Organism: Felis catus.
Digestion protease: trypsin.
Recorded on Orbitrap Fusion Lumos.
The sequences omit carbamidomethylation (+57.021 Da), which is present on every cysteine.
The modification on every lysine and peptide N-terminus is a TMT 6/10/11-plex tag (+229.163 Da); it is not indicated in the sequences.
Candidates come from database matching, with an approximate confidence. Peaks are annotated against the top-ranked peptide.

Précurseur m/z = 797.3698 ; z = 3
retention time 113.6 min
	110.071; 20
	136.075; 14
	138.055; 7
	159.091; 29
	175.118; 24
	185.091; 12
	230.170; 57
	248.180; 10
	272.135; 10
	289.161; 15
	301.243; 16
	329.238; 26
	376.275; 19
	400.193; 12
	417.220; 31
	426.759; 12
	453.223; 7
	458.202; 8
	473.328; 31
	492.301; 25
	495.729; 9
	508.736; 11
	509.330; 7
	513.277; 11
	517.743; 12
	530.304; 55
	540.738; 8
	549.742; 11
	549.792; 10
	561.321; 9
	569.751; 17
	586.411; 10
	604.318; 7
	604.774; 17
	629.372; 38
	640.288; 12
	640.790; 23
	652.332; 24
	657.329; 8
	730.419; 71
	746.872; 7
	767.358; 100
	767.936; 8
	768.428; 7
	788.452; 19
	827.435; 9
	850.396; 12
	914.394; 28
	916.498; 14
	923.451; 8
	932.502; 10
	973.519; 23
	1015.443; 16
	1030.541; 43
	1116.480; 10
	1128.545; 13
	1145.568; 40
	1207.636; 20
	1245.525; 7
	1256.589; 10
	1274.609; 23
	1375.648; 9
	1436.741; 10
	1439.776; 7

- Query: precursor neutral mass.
  Subtract 1.00728 from the m/z and multiply the result by 3: 2389.088 Da.

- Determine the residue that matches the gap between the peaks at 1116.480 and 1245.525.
  Spacing 129.045 -> glutamate (E), residue mass 129.043.

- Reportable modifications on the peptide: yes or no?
  Yes, the peptide is modified: oxidation on M5 and deamidation on N9.

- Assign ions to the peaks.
  767.36 → b4
730.42 → y6
230.17 → cleaved tag
530.30 → y4
1030.54 → y9
1145.57 → y10
629.37 → y5
417.22 → y3
159.09 → Imm-W
914.39 → b5
329.24 → b1
492.30 → b2
652.33 → b3
175.12 → y1
1274.61 → y11
973.52 → y8
1015.44 → b6
301.24 → a1
289.16 → y2
916.50 → y7
136.08 → Imm-Y
1128.55 → y10-NH3
850.40 → b5-CH4SO
400.19 → y3-NH3
513.28 → y4-NH3
272.14 → y2-NH3
1116.48 → b7
1256.59 → y11-H2O
1375.65 → y12
1245.53 → b8

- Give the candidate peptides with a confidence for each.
  - VYCDM[Oxidation]TTEN[Deamidated]GGWTVIQNR | 99%

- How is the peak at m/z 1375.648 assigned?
  What appears at m/z 1375.648 is y12, namely the last 12 residues (TENGGWTVIQNR), charge 1+.

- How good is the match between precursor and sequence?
  Calculation gives m/z 797.3700, hence an error of -0.2 ppm.